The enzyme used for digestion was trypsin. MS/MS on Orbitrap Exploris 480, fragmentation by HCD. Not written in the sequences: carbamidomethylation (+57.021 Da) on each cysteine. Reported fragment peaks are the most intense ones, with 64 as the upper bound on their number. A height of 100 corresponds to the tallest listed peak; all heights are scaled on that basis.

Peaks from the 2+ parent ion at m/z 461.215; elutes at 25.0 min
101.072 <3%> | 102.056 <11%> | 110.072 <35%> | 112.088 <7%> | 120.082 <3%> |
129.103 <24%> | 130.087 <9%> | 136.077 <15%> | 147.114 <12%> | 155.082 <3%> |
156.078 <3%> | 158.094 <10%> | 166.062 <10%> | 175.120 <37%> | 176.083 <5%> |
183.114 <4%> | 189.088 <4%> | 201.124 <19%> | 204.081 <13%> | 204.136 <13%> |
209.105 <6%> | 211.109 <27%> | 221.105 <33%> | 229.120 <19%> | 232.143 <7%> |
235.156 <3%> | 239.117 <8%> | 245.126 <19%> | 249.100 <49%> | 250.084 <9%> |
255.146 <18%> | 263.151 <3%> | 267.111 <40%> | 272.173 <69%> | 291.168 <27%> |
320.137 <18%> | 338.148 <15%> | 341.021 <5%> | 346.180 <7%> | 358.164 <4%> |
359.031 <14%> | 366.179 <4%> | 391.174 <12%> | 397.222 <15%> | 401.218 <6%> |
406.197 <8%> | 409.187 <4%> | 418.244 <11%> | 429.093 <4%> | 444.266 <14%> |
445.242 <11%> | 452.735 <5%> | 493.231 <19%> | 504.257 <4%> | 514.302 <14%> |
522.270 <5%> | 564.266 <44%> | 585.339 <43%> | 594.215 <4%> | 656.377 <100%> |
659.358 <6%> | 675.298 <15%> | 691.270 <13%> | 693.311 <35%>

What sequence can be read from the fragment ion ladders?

Precursor at m/z 461.215 and 2+, hence neutral mass 920.415 Da.

Start at 19.018 (water plus a proton) and follow the y series from the C-terminus:
y1 147.114: +128.096 = K
y2 204.136: +57.022 = G
y3 291.168: +87.032 = S
y4 406.197: +115.029 = D
y5 493.231: +87.034 = S
y6 564.266: +71.035 = A
y7 693.311: +129.045 = E
Between the last y ion and the whole peptide (MH+): 228.11 = a gap that may be D + L/I, or E + V, or M + P (this step gives no order)

In the b series, reading runs from the N-terminus and begins at a proton (1.007):
b2 229.120: +228.113 = a gap that may be D + L/I, or E + V, or M + P (this step gives no order)
b3 358.164: +129.044 = E

Partial sequence: (228.113 Da)EASDSGK.

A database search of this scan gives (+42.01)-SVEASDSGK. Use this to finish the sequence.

228.113 Da is (+42.01)-SV, whose residues add up to 228.111.
Total: 920.409 Da calculated, 920.415 Da from the precursor.

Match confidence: 0.99
Annotation: 147.114 = y1; 204.136 = y2; 291.168 = y3; 406.197 = y4; 493.231 = y5; 564.266 = y6; 693.311 = y7; 229.120 = b2; 358.164 = b3; 129.103 = y1-H2O; 130.087 = y1-NH3; 675.298 = y7-H2O; 211.109 = b2-H2O; 102.056 = a1; 201.124 = a2